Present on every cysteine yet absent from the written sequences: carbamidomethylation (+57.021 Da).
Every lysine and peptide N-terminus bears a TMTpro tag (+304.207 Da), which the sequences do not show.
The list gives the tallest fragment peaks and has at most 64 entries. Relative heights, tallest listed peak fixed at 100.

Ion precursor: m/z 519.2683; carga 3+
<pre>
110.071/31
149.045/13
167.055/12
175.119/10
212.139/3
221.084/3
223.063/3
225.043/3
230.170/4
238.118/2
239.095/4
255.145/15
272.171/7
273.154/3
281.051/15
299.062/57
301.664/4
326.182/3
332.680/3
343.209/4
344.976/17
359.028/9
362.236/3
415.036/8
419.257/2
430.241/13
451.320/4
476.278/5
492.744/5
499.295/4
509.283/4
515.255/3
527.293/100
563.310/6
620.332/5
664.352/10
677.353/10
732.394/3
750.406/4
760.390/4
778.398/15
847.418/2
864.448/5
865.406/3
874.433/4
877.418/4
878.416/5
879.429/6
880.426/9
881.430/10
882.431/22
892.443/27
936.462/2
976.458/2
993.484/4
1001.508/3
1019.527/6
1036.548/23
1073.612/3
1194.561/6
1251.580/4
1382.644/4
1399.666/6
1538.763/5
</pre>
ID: GGGSGGTNHPSAPR
ID confidence: confident, 99%
Competing matches: -
PTMs: only the fixed ones | Calculated mass: 1554.7824 Da | Mass error: +0.5 ppm | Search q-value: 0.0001 | Protein: Protein PRRC2A (Prrc2a, Q7TSC1) | Position in protein: 1065-1078
Fragment ions:
110.071 immonium H
175.119 y1+
255.145 y2-NH3+
272.171 y2+
326.182 y3-NH3+
332.680 y6++
343.209 y3+
362.236 b1+
419.257 b2+
430.241 y4+
476.278 b3+
509.283 y5-H2O+
515.255 b9++
527.293 y5+
563.310 b4+
620.332 b5+
664.352 y6+
677.353 b6+
750.406 a7+
760.390 b7-H2O+
778.398 b7+
864.448 a8+
874.433 b8-H2O+
892.443 b8+
936.462 y9+
976.458 y10-NH3+
993.484 y10+
1194.561 y13+

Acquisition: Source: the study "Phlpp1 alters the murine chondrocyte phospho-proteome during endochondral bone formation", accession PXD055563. The sample under study is from Mus musculus. Sample details: material: chondrocytes; extract: total protein (unenriched); fraction: 04. The protease used was trypsin. Instrument: Orbitrap Fusion Lumos.